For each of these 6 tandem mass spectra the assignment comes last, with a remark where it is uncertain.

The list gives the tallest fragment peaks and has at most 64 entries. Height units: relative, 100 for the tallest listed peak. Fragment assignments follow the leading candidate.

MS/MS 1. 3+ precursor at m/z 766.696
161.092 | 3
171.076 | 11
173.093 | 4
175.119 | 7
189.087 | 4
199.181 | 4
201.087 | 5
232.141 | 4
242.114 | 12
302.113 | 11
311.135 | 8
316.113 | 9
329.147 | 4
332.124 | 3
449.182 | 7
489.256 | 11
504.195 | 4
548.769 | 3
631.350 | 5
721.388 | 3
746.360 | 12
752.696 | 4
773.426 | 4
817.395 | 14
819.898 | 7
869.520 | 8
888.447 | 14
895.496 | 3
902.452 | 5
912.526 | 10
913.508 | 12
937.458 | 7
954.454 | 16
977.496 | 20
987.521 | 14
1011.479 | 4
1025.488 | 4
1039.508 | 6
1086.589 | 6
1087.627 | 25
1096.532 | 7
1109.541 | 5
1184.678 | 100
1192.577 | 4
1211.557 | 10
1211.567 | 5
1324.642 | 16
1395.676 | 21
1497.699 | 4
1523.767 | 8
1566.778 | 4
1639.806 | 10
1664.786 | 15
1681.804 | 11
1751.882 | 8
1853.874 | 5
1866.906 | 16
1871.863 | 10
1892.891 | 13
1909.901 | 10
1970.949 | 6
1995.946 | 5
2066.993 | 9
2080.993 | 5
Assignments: 175.119 = y_1; 232.141 = y_2; 489.256 = y_4; 746.360 = y_7; 817.395 = y_8; 954.454 = y_9; 1025.488 = y_10; 1096.532 = y_11; 548.769 = y_11 2+; 1211.557 = y_12; 1324.642 = y_13; 1395.676 = y_14; 1566.778 = y_15; 1681.804 = y_16; 1909.901 = y_18; 189.087 = b_2; 504.195 = b_5; 1664.786 = y_16-NH3; 1892.891 = y_18-NH3; 1011.479 = y_19-NH3 2+; 171.076 = b_2-H2O; 242.114 = b_3-H2O; 161.092 = a_2; 316.113 = int. AED; 329.147 = int. AAAD
Proposed peptide: STAEDIDK(carb)ALDAAHAAADAWGR
Probability correct: 0.90
Monoisotopic mass: 2297.0673 Da; Bonds covered: 16 of 21; Order not shown by the fragments: S1-T2, A3-E4, A16-D18, A19-W20

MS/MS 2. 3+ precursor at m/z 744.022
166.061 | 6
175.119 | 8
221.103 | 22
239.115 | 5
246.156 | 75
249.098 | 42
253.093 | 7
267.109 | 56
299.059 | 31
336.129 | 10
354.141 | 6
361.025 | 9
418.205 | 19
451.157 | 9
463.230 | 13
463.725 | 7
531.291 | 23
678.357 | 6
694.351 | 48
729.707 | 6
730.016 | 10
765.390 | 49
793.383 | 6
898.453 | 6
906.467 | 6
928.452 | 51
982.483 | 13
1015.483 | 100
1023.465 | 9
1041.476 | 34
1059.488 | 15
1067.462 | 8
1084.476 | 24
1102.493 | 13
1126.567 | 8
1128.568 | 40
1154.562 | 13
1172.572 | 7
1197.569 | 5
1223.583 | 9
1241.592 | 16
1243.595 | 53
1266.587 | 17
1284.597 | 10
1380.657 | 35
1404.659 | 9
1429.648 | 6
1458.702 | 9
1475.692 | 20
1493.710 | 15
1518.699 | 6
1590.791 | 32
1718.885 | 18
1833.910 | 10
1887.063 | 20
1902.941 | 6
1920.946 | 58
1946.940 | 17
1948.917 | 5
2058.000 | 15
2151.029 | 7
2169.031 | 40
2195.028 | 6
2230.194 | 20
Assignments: 175.119 = y_1; 246.156 = y_2; 418.205 = y_4; 531.291 = y_5; 694.351 = y_6; 765.390 = y_7; 928.452 = y_8; 1015.483 = y_9; 1128.568 = y_10; 1243.595 = y_11; 1380.657 = y_12; 1590.791 = y_14; 982.483 = y_17 2+; 267.109 = b_2; 354.141 = b_3; 1102.493 = b_9; 1946.940 = y_17-NH3; 249.098 = b_2-H2O; 336.129 = b_3-H2O; 451.157 = b_4-H2O; 1084.476 = b_9-H2O; 1197.569 = b_10-H2O; 1284.597 = b_11-H2O; 1518.699 = b_13-H2O; 239.115 = a_2; 253.093 = int. HD; 463.230 = int. PLHD
Proposed peptide: EHSDK(carb)PLHDISYAYLGDAR
Probability correct: 0.90
Monoisotopic mass: 2229.0451 Da; Bonds covered: 14 of 18; Protein's organism: Pseudomonas aeruginosa; Order not shown by the fragments: E1-H2, D4-K5, P6-L7, G16-D17

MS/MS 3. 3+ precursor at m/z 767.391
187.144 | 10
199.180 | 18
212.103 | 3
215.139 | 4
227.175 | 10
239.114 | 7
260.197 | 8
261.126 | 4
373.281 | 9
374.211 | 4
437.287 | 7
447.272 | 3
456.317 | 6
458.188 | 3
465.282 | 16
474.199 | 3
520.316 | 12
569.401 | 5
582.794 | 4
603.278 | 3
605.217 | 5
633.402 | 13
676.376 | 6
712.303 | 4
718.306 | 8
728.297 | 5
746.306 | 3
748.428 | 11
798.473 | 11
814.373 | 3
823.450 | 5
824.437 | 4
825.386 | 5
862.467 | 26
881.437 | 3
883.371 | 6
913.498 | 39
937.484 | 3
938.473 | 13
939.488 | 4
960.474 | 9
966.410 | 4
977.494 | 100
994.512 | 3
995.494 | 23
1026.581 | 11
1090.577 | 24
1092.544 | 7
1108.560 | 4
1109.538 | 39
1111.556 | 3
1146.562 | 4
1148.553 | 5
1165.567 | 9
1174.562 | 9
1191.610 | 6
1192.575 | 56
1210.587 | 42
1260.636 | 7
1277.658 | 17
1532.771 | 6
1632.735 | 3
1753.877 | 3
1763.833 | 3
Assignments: 260.197 = y_2; 373.281 = y_3; 187.144 = y_3 2+; 520.316 = y_4; 633.402 = y_5; 748.428 = y_6; 862.467 = y_7; 977.494 = y_8; 1090.577 = y_9; 227.175 = b_2; 465.282 = b_4; 676.376 = b_6; 823.450 = b_7; 938.473 = b_8; 995.494 = b_9; 1109.538 = b_10; 1210.587 = b_11; 456.317 = y_4-CH4SO; 569.401 = y_5-CH4SO; 798.473 = y_7-CH4SO; 913.498 = y_8-CH4SO; 960.474 = y_8-NH3; 1026.581 = y_9-CH4SO; 447.272 = b_4-H2O; 1192.575 = b_11-H2O; 825.386 = b_15-H2O 2+; 1763.833 = b_16-NH3; 199.180 = a_2; 437.287 = a_4; 212.103 = int. PN; 215.139 = int. IT; 239.114 = int. TH; 261.126 = int. IM(ox); 374.211 = int. IM(ox)L; 458.188 = int. LDND; 474.199 = int. PNFN(deam)
Proposed peptide: IITHPNFN(deam)GNTLDNDIM(ox)LIK
Probability correct: 0.95
Monoisotopic mass: 2299.1518 Da; Bonds covered: 15 of 19; Protein's organism: Sus scrofa; Order not shown by the fragments: T3-H4, P5-N6, I19-K20

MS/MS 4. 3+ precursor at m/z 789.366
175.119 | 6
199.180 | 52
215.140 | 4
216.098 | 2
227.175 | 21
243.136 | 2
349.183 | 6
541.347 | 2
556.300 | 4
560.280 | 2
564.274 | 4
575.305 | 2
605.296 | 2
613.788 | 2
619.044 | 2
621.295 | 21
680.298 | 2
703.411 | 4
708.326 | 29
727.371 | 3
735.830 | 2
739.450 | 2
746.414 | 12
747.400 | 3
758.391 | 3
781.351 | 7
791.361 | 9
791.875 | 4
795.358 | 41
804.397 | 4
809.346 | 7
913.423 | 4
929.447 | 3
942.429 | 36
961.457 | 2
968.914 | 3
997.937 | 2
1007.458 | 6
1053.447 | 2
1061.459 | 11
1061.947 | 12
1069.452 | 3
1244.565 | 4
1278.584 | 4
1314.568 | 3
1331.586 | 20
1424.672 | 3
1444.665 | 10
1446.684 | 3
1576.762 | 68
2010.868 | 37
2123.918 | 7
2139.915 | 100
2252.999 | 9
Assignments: 175.119 = y_1; 349.183 = y_3; 564.274 = y_5; 621.295 = y_6; 708.326 = y_7; 795.358 = y_8; 942.429 = y_9; 1244.565 = y_12; 1331.586 = y_13; 1444.665 = y_14; 791.361 = y_15 2+; 2010.868 = y_19; 2139.915 = y_20; 2252.999 = y_21; 227.175 = b_2; 605.296 = b_11 2+; 1424.672 = b_13; 1053.447 = y_10-NH3; 1314.568 = y_13-NH3; 968.914 = y_18-NH3 2+; 1061.459 = y_20-H2O 2+; 1061.947 = y_20-NH3 2+; 1278.584 = b_12-H2O; 199.180 = a_2; 215.140 = int. LE-CO; 216.098 = int. SQ; 243.136 = int. LE
Proposed peptide: LLEGED(cam)AHLSSSQFSSGSQSSR
Probability correct: 0.25
Lower-ranked matches: LLEGE(cam)DAHLSSSQFSSGSQSSR, probability 0.20; LLE(cam)GEDAHLSSSQFSSGSQSSR, probability 0.15; LLEGEDAH(cam)LSSSQFSSGSQSSR, probability 0.05; other, probability 0.35

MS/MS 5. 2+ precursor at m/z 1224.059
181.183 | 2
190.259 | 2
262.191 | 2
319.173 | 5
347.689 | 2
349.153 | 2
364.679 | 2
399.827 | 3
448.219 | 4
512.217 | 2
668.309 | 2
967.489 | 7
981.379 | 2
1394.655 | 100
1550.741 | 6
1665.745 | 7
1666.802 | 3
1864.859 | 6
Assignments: 319.173 = y_3; 448.219 = y_4; 967.489 = y_9; 1394.655 = y_13; 1550.741 = y_15; 1665.745 = y_16; 1864.859 = y_18; 349.153 = b_3; 512.217 = b_4
Proposed peptide: FNSYAAQDGVPSQDGSYLVESGR
Probability correct: 0.90
Monoisotopic mass: 2446.1037 Da; Bonds covered: 9 of 22; Termini: one end was not made by the enzyme; Order not shown by the fragments: F1-S3, A6-Q7, G9-V10, P11-D14, G15-V19, S21-R23

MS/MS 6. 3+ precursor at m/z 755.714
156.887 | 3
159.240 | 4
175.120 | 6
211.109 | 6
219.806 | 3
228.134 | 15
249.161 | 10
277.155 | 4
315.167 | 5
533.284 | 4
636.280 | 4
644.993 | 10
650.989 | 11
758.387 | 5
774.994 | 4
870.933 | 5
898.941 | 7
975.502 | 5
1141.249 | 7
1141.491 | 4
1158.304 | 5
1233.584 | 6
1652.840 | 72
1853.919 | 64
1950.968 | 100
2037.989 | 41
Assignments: 175.120 = y_1; 1652.840 = y_13; 898.941 = y_15 2+; 1853.919 = y_16; 1950.968 = y_17; 2037.989 = y_18; 228.134 = b_2; 315.167 = b_3; 211.109 = b_2-NH3; 249.161 = int. YI-CO; 277.155 = int. YI
Proposed peptide: INSPGGSPVQSGYIYD(cam)EIRR
Probability correct: 0.20
Lower-ranked matches: INSPGGSPVQSGYIYDE(cam)IRR, probability 0.15; other, probability 0.65

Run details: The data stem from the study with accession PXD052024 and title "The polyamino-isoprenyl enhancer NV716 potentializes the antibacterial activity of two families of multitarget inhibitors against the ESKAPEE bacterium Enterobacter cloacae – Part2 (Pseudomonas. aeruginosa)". Sample origin: Pseudomonas aeruginosa BWHPSA046. Peptides were produced with trypsin as the protease. Instrument used: Q Exactive Plus. Where isotope peaks gave a fragment's charge, it was converted to its singly charged m/z.